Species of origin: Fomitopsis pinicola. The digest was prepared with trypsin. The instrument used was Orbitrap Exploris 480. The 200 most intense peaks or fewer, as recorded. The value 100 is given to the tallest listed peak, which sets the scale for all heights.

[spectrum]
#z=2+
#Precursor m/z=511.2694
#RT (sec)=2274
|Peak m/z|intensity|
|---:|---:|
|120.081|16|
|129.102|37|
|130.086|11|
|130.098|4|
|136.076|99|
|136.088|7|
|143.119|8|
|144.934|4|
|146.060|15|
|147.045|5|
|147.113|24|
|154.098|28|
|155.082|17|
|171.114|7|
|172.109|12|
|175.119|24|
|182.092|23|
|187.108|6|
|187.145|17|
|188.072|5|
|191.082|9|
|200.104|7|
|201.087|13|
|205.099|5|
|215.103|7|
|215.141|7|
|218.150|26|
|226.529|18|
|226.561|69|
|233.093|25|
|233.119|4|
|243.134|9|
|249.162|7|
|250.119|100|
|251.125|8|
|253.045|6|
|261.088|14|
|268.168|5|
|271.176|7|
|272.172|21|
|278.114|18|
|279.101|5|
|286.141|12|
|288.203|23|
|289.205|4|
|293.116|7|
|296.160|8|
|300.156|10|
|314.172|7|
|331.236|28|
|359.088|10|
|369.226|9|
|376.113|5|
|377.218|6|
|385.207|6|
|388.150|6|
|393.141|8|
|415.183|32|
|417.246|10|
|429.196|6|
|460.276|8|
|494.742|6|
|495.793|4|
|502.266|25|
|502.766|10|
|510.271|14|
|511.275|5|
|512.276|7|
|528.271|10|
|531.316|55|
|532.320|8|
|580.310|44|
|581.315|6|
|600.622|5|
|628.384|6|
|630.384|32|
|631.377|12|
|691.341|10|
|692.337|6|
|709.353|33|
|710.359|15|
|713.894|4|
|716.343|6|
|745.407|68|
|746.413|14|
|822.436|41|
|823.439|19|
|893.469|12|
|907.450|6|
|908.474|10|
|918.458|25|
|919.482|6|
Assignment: QALEYEIR 0.99
Modifications: none
Explained intensity: 29%
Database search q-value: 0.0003
Labelled peaks:
136.076 imm. Y
172.109 a2
175.119 y1
182.092 b2-18
200.104 b2
271.176 y2-17
288.203 y2
289.205 y2 isotope
296.160 b3-17
314.172 int. ALE
417.246 y3
502.266 precursor-18(2+)
502.766 precursor-18(2+) isotope
580.310 y4
581.315 y4 isotope
691.341 y5-18
709.353 y5
710.359 y5 isotope
822.436 y6
823.439 y6 isotope
893.469 y7
Probable co-eluting peptide: NYDVAEIAK, 2+, precursor 511.76. Ions: y1 147.113, y2 218.150, b2 278.114, y3 331.236, b3 393.141, y4 460.276, y5 531.316, y6 630.384, y7 745.407, y8 908.474